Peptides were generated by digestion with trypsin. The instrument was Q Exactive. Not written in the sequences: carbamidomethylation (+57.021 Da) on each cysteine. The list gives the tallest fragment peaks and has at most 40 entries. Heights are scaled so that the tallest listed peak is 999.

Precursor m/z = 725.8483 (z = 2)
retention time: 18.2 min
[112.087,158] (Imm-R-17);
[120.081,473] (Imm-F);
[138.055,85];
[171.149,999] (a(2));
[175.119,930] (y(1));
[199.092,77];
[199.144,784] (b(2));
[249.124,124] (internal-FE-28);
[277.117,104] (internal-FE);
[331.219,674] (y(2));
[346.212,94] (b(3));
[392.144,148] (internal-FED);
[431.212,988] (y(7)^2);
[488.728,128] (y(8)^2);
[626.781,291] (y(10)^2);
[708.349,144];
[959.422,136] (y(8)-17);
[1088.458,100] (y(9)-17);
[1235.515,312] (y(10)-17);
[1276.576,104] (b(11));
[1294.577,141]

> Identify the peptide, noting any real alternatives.
VVFEDEQSGERR (confident)

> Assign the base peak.
m/z 171.149 is due to a(2), that is, the first 2 residues (VV), charge 1+, minus CO.